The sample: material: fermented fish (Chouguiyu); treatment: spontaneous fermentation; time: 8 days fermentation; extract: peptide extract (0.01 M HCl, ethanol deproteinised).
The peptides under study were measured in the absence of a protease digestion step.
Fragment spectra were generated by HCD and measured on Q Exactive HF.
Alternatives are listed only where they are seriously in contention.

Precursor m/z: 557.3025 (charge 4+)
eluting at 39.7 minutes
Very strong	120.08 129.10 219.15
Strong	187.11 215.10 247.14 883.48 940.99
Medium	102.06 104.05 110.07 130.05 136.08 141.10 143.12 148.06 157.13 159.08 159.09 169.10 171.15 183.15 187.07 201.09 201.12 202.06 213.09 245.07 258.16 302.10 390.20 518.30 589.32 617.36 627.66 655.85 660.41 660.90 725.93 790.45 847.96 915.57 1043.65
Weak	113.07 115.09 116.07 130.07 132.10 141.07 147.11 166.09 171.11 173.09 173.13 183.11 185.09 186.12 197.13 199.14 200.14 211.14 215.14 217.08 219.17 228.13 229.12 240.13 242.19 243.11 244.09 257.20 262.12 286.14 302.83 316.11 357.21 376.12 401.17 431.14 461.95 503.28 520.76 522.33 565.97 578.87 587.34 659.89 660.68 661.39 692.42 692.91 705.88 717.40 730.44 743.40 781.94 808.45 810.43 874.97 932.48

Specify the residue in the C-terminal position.
G, that is, glycine.

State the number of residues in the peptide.
Peptide length = 20 residues.

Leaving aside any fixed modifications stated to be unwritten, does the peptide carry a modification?
The answer is no.

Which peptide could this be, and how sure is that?
  FVVDADEMYLKGKLVKKEGG - 0.99

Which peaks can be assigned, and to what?
390.20 [y4], 518.30 [y5], 617.36 [y6], 730.44 [y7], 915.57 [y9], 1043.65 [y10], 522.33 [y10(2+)], 578.87 [y11(2+)], 660.41 [y12(2+)], 725.93 [y13(2+)], 790.45 [y14(2+)], 847.96 [y15(2+)], 883.48 [y16(2+)], 589.32 [y16(3+)], 940.99 [y17(2+)], 627.66 [y17(3+)], 660.68 [y18(3+)], 247.14 [b2], 244.09 [y3-18], 357.21 [y7-17(2+)], 781.94 [y14-17(2+)], 874.97 [y16-17(2+)], 932.48 [y17-17(2+)], 219.15 [a2], 159.08 [DA-28 internal], 171.15 [VV-28 internal], 186.12 [KG internal], 187.07 [DA internal], 187.11 [VD-28 internal], 199.14 [VV internal], 215.10 [VD internal], 217.08 [DE-28 internal], 242.19 [LK internal], 245.07 [DE internal], 257.20 [KK internal], 286.14 [VDA internal], 302.10 [DAD internal], 316.11 [ADE internal], 376.12 [DEM internal], 401.17 [VDAD internal], 431.14 [DADE internal], 102.06 [Imm-E], 104.05 [Imm-M], 120.08 [Imm-F], 136.08 [Imm-Y]

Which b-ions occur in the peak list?
b2.